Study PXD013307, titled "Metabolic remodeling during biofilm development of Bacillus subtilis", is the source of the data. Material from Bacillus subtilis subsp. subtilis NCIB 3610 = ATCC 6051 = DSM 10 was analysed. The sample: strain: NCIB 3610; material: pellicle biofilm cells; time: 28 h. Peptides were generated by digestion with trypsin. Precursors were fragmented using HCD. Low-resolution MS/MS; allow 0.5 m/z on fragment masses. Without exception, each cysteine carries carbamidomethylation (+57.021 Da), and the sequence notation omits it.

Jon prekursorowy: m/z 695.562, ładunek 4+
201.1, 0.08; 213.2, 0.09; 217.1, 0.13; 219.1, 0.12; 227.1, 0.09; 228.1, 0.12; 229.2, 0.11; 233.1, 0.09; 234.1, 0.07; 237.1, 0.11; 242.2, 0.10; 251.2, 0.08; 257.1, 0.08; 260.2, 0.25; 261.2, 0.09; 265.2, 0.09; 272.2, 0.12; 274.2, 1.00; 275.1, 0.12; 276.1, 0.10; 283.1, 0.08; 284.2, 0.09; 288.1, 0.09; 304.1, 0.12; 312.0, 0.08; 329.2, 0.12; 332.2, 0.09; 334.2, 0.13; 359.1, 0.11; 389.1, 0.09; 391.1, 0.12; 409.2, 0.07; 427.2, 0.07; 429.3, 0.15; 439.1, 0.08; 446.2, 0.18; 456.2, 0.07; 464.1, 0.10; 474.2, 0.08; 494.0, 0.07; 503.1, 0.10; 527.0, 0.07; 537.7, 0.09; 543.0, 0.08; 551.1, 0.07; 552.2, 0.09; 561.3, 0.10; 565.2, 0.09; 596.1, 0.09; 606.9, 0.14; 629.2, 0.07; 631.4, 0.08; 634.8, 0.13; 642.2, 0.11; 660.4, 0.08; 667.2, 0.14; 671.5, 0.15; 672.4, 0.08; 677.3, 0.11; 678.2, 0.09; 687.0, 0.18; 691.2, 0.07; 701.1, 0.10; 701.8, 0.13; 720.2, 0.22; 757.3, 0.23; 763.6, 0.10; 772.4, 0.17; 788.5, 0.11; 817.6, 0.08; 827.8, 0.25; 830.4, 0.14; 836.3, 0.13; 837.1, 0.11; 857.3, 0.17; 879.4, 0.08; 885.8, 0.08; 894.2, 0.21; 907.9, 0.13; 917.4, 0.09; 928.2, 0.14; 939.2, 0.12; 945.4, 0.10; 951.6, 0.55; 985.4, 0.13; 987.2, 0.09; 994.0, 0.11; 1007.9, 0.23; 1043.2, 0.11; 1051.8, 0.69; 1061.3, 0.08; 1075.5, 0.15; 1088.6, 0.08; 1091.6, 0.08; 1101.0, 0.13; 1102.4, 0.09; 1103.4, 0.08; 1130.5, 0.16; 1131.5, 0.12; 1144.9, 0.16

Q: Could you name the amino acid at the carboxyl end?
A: R, arginine.

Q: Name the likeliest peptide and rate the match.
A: GLGTYSVSIDDQAMEHFAHGCGGDVR, 99%

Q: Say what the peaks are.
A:
  274.2 y2
  1051.8 y19++
  951.6 y17++
  1007.9 y18++
  720.2 y7
  446.2 y4
  772.4 y14++
  857.3 y8
  1075.5 y10
  1101.0 y20++
  836.3 y15++ or b24+++
  228.1 b3
  329.2 b4
  389.1 y3
  817.6 y22+++
  660.4 b7-H2O
  257.1 y2-NH3
  474.2 b5-H2O
  691.2 precursor-H2O++++

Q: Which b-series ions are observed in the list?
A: b3 and b4.

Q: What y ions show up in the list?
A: y2, y3, y4, y7, y8, y10, y14, y17, y18, y19, y20 and y22.

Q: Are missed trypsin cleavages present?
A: Missed sites: 0.

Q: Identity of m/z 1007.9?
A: You are looking at y18++ at m/z 1007.9, which corresponds to the last 18 residues (IDDQAMEHFAHGCGGDVR), charge 2+.